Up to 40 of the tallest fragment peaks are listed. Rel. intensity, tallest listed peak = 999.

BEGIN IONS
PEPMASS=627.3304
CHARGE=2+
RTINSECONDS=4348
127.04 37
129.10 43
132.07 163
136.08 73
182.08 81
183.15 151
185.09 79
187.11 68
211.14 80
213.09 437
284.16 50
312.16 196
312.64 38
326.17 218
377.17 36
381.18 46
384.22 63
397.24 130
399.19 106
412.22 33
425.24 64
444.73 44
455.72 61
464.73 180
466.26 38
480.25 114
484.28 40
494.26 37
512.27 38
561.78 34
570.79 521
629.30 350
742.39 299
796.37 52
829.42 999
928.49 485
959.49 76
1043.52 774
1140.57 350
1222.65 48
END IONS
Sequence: LPDVSLGRYAY
P(correct): 99%
Elemental formula: C58H88N14O17; Calculated mass: 1252.6452 Da; Error: +0.8 ppm; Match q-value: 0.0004; Protein match: Mucolipin-1 (MCOLN1, Q9GZU1); Position in protein: 139-149; Precursor neutral mass: 1252.646 Da; Order not shown by the fragments: G7-A10
Matched peaks: Imm-Y at 136.08; y1 at 182.08; a2 at 183.15; int PD-CO at 185.09; int VS at 187.11; b2 at 211.14; int PD at 213.09; int PDV at 312.16; b3 at 326.17; a4 at 397.24; int PDVS at 399.19; b4 at 425.24; a5 at 484.28; b5-H2O at 494.26; b5 at 512.27; y10-H2O 2+ at 561.78; y10 2+ at 570.79; y5 at 629.30; y6 at 742.39; y7 at 829.42; y8 at 928.49; y9 at 1043.52; y10 at 1140.57

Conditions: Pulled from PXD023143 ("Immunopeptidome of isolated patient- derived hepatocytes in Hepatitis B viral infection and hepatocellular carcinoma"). The sample comes from Homo sapiens. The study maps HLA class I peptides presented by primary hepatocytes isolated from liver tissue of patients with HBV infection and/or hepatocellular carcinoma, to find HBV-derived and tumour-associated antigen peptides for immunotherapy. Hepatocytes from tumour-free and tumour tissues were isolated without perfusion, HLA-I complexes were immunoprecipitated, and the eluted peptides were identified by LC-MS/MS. Recorded for this sample: extract: HLA-I bound peptides (immunoprecipitation). Protease digestion: not performed. How were the spectra acquired? On Orbitrap Fusion Lumos, using HCD.